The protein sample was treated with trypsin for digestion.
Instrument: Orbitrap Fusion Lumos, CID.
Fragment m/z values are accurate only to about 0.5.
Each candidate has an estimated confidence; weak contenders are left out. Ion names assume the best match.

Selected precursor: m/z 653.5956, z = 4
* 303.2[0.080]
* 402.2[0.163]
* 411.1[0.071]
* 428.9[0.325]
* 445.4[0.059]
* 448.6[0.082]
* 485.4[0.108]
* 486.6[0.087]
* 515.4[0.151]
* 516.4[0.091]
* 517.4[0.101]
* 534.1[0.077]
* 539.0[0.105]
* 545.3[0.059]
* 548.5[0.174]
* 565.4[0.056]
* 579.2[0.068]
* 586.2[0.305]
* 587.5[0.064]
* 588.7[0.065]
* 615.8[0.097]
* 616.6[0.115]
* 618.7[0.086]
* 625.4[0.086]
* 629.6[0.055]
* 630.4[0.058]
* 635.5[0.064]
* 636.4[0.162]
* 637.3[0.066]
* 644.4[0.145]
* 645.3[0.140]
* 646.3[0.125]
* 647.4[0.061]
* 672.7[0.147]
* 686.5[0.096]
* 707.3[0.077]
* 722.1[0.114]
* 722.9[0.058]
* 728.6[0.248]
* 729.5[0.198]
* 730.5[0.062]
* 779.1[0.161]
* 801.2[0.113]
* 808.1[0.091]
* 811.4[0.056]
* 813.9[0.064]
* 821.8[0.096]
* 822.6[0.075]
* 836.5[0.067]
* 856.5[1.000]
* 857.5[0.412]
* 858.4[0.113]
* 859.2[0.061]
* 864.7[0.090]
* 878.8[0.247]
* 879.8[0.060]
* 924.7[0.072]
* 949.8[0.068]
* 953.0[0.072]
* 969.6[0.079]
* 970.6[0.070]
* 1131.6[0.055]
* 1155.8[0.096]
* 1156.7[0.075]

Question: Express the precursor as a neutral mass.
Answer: The expression (m/z − 1.00728) × 4 evaluates to 2610.353 Da.

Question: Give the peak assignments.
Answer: y8 856.5, y8++ 428.9, y9 969.6, y9++ 485.4, y10 1155.8, y17++ 953.0, b6 707.3, b11++ 615.8, b12++ 672.7, b13+++ 486.6, b14++ 821.8, b14+++ 548.5, b15++ 878.8, b15+++ 586.2, b16+++ 618.7, y8 iso1 857.5, y10 iso1 1156.7

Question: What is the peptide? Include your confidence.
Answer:
* HGDFLHLGDTHLLWLPLSHAFGK, 99%